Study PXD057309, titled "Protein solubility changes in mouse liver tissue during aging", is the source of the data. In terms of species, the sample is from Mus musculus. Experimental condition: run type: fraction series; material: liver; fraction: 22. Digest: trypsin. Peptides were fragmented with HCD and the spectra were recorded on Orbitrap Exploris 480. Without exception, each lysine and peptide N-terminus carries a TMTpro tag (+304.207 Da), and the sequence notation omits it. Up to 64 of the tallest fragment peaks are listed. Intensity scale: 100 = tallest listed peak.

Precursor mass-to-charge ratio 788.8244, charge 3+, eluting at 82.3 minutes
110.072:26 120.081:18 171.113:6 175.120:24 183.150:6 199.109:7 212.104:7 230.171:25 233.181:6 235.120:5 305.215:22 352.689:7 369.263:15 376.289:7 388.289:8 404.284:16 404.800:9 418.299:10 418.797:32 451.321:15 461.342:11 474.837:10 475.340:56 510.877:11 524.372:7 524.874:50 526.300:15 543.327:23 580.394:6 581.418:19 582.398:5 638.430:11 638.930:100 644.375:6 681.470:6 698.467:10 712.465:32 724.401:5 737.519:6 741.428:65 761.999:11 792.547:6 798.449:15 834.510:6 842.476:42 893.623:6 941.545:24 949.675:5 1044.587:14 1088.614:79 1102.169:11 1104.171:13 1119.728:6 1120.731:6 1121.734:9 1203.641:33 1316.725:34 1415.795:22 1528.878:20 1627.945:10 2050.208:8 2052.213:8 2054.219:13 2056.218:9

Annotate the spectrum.
ion	m/z
Imm-F	120.08
internal LG	171.11
y1	175.12
internal TP	199.11
whole tag	305.22
b1++	369.26
b2++	418.80
b3++	475.34
b4++	524.87
y5-NH3	526.30
y5	543.33
b5++	581.42
b6++	638.93
y6	644.38
b7++	712.47
y7-NH3	724.40
b1	737.52
y7	741.43
b8++	762.00
y8	842.48
y9	941.55
b3	949.68
y10	1088.61
y11	1203.64
y12	1316.73
y13	1415.80
y14	1528.88
y15	1627.95

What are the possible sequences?
KVLVLDFVTPTPLGTR
How sure: 0.99
Close rivals: none in contention

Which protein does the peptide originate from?
Thioredoxin reductase 1, cytoplasmic (Txnrd1, Q9JMH6), residues 151 to 166.